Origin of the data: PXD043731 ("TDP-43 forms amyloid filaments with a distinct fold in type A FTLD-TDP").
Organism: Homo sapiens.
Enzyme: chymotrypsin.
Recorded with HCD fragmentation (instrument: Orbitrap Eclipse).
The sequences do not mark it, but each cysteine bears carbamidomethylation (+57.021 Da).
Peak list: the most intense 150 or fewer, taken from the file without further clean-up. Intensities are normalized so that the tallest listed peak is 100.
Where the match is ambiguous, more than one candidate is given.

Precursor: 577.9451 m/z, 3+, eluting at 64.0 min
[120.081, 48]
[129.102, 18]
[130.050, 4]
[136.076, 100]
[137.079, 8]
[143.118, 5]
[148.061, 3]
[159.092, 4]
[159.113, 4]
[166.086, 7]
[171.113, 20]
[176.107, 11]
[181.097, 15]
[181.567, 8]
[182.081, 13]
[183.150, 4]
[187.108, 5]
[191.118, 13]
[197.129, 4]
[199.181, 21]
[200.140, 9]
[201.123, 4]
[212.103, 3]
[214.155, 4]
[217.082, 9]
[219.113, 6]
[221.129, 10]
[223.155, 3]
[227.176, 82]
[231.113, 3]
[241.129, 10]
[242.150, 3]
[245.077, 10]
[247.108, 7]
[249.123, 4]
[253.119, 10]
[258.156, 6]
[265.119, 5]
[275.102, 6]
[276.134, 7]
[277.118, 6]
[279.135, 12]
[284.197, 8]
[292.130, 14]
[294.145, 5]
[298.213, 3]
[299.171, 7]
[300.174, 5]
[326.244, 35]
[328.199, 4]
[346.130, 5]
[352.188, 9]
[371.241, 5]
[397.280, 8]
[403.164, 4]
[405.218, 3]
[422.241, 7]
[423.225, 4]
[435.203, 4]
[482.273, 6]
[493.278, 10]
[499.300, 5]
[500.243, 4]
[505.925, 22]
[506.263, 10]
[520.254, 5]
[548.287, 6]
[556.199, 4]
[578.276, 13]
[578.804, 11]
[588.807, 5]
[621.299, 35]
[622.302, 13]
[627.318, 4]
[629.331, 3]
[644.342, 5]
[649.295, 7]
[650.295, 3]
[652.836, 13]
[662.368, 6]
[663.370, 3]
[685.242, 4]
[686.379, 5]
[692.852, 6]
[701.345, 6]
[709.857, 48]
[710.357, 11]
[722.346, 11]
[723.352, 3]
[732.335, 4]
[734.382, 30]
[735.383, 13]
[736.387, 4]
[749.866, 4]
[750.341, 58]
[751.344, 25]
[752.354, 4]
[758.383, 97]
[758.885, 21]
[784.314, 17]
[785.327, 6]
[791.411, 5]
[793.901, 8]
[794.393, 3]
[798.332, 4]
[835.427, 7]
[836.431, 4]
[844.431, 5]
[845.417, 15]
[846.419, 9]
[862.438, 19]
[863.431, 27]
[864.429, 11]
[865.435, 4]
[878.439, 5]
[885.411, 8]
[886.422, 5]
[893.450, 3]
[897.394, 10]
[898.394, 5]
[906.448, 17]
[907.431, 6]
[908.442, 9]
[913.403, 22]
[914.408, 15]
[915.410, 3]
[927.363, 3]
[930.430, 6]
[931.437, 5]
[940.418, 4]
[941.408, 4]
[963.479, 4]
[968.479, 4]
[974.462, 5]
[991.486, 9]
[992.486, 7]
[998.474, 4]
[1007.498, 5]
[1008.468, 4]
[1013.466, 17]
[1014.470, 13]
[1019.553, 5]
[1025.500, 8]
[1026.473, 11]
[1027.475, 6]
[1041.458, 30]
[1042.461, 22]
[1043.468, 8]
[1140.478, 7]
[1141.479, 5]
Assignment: VSTDHDEIENVAKQF
Chance of being right: 90%
Close rivals: nothing close
PTMs: none
Molecular formula: C74H114N20O28
Mass error: +1.3 ppm
Explained intensity: 9%
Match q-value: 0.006
Source protein: N-acylneuraminate cytidylyltransferase (CMAS, Q8NFW8)
Precursor neutral mass: 1730.813 Da
Order not fixed by the main ion series: V1-S2, T3-E7, E9-N10
Assigned peaks: [(120.081, "immonium F"), (159.113, "a2"), (166.086, "y1"), (187.108, "b2"), (276.134, "y2-H2O"), (277.118, "y2-NH3"), (294.145, "y2"), (405.218, "y3-NH3"), (422.241, "y3"), (493.278, "y4"), (784.314, "b7"), (835.427, "y7"), (836.431, "y7 iso1"), (897.394, "b8"), (898.394, "b8 iso1"), (1140.478, "b10"), (1141.479, "b10 iso1")]